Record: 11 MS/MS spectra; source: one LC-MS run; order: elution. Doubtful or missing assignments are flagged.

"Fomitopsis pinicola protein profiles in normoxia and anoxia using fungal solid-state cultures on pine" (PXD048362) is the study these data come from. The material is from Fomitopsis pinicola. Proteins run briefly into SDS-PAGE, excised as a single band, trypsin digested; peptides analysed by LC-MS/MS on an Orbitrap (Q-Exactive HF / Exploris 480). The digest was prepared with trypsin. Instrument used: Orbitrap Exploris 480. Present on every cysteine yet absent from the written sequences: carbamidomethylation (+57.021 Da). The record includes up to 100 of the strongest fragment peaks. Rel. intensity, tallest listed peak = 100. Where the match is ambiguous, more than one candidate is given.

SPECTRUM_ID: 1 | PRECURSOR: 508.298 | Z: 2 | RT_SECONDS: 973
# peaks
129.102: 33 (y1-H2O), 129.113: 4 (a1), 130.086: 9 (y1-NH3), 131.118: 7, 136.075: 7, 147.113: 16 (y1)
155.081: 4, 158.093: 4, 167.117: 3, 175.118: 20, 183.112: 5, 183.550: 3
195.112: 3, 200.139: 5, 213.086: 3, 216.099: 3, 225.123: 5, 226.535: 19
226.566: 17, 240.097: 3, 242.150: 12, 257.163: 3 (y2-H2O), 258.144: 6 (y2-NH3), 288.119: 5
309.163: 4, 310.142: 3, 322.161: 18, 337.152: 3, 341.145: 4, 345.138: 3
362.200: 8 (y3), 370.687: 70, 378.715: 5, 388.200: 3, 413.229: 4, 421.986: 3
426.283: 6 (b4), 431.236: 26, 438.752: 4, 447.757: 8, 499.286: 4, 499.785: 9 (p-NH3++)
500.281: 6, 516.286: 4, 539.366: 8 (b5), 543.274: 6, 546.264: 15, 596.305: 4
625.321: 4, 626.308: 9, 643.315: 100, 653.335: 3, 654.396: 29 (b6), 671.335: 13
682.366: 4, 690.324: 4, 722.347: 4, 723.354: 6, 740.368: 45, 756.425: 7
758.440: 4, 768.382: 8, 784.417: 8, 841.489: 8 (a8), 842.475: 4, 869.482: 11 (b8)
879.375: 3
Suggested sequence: RGVILDSQK (40%)

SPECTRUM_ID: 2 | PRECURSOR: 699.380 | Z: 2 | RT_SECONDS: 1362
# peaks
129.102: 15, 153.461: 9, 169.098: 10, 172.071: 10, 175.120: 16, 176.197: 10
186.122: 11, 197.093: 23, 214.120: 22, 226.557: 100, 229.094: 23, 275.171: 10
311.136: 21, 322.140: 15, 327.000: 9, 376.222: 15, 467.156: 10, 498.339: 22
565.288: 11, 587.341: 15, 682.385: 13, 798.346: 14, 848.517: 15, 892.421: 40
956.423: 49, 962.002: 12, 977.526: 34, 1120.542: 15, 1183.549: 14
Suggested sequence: no peptide assigned
Several fragments fit a peptide of similar m/z: VNGGLGTSM[Oxidation]GMTGAK, charge 2, m/z 698.83; its peaks: b2 214.120, y3 275.171, y4 376.222, y8 798.346, y10 956.423, y13 1183.549

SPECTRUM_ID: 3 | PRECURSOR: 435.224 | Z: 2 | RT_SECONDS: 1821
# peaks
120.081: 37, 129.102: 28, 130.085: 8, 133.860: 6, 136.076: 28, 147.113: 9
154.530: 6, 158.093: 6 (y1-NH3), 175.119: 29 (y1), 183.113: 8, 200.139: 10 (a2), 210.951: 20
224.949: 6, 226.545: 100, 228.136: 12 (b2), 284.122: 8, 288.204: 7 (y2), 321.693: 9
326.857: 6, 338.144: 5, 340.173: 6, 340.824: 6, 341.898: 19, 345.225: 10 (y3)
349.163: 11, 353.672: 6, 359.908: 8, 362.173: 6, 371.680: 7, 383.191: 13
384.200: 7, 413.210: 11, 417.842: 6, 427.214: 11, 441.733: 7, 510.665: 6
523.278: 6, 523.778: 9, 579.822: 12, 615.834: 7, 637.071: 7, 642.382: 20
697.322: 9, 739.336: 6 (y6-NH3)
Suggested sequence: LNCHGIR (35%)

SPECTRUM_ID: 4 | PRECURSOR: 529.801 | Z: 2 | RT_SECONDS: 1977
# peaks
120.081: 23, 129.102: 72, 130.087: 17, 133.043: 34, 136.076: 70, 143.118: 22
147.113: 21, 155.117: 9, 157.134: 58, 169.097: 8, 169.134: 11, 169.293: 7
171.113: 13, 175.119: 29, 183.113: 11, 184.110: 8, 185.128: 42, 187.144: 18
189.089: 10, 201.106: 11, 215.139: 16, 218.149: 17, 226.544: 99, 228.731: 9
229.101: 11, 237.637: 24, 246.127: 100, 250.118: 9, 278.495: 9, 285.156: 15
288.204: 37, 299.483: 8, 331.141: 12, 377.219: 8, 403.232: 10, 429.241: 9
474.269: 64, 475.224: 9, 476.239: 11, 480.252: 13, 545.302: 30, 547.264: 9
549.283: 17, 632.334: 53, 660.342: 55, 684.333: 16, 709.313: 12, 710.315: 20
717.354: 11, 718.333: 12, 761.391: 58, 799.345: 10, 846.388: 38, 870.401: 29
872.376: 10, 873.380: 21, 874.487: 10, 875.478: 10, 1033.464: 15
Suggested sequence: unknown

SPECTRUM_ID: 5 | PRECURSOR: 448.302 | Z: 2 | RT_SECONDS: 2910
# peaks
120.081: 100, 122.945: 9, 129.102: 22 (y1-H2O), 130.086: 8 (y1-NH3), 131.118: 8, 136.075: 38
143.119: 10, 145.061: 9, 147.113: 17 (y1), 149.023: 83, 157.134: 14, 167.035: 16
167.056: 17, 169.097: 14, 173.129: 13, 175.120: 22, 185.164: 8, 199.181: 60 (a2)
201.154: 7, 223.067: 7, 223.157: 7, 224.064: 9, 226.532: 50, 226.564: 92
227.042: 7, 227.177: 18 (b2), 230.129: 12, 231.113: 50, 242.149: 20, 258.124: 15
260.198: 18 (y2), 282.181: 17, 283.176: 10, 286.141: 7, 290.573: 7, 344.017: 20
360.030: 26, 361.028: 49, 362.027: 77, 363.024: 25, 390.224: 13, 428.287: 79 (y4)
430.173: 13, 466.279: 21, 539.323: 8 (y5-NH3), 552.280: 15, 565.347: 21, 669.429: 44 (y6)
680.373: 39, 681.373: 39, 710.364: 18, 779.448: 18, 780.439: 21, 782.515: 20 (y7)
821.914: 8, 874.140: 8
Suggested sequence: ILLQPALK (80%)

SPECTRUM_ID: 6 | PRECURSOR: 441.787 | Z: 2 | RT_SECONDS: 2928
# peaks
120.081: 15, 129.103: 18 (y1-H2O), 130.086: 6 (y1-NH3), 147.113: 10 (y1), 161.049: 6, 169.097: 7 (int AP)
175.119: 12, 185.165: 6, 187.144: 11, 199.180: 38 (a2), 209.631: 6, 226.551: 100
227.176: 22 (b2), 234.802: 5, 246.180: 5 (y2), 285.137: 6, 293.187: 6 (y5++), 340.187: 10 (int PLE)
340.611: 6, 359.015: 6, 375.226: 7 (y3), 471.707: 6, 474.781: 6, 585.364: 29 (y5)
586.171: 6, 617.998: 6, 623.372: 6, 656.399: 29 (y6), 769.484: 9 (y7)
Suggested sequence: ILAPLEVK (95%)
Calculated monoisotopic mass: 881.5586 Da
Residues whose order the peaks leave open: P4-L5

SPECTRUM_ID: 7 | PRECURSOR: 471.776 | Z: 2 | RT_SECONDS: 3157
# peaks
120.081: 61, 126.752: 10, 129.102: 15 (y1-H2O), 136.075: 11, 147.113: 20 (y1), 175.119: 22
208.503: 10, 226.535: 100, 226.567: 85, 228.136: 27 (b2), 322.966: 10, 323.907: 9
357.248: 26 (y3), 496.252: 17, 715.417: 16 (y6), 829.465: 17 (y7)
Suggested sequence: INLNMPIK (85%)
Calculated monoisotopic mass: 941.5368 Da
Residues whose order the peaks leave open: L3-M5, P6-I7

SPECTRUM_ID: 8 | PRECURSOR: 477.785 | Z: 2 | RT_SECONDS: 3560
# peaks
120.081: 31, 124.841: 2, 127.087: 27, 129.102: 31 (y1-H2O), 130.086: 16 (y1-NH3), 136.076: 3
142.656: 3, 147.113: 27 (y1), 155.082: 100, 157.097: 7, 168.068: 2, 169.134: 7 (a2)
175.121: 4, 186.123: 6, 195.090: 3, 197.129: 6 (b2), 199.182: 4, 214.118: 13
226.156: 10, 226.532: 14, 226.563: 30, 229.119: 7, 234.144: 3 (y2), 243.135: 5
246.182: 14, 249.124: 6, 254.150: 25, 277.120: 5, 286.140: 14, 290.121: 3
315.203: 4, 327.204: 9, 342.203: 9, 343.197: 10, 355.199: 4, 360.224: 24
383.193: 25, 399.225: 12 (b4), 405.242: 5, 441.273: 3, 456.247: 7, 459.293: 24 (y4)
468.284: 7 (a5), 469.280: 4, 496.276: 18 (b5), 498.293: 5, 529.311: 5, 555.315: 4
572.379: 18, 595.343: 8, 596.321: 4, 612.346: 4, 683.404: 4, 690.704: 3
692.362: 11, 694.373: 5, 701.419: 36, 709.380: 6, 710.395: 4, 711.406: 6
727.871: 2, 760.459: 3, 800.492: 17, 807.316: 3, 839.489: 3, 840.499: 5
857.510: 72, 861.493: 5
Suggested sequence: VPTTPPKSK (50%)

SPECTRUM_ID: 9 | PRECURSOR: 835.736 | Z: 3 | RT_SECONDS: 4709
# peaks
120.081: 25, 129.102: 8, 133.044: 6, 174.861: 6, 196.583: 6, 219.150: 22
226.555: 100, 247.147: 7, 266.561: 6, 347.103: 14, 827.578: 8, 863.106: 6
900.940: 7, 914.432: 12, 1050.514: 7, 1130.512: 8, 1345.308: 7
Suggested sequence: no confident match

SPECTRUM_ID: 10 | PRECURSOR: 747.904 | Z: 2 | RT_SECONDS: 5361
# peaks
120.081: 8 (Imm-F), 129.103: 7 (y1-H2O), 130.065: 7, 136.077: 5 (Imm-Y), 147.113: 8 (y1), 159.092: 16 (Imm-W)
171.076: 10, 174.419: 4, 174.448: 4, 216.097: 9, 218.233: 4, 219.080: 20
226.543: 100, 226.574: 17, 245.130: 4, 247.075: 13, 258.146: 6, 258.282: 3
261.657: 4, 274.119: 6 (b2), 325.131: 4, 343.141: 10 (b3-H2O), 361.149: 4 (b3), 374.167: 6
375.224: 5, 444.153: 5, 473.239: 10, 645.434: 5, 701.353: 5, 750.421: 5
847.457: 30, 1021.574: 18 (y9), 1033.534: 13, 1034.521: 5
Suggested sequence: WSSIPLGLSYFPK (75%)

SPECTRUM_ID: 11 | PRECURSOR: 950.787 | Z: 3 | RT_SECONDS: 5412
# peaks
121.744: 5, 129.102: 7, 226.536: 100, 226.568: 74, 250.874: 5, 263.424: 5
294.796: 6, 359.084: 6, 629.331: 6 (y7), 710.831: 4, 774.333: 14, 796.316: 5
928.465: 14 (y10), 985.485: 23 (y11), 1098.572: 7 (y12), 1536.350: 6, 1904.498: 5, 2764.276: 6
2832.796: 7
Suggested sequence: LTYDCAAPPSTEFDIAIGPMASAAGAPR (60%)